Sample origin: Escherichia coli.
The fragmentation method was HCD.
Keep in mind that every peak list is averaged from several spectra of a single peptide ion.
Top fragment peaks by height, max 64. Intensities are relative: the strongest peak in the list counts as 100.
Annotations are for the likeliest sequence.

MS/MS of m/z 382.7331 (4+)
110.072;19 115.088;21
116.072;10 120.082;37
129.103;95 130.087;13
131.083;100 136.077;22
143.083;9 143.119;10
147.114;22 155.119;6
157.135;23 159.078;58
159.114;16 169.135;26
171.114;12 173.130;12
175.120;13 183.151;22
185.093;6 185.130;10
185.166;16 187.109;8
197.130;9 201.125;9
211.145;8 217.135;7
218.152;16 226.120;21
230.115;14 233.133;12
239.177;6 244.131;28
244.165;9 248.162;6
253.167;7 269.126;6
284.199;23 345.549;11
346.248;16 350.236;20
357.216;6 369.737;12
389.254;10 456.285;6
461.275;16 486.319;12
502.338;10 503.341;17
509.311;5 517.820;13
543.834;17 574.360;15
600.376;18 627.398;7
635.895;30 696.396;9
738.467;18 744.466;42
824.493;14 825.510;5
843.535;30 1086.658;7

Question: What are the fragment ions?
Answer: 147.114 is y1, 218.152 is y2, 346.248 is y3, 461.275 is y4, 574.360 is y5, 744.466 is y7, 843.535 is y8, 486.319 is y9^2, 1086.658 is y10, 543.834 is y10^2, 600.376 is y11^2, 635.895 is y12^2, 187.109 is b2, 129.103 is y1-H2O, 130.087 is y1-NH3, 201.125 is y2-NH3, 159.114 is a2, 230.115 is int SAA, 284.199 is int GLL, 357.216 is int LDK, 456.285 is int LDKV

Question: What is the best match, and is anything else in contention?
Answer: VSAALDKVGLLDKAK
Estimated probability: 99%

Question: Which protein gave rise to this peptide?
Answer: Cell division ATP-binding protein FtsE (ftsE, P0A9R7), residues 118 to 132.

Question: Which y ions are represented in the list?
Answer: y1, y2, y3, y4, y5, y7, y8, y9, y10, y11 and y12.

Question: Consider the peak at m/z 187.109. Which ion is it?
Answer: It is b2 at m/z 187.109: the first 2 residues (VS), charge 1+.

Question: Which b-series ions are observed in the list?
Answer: b2.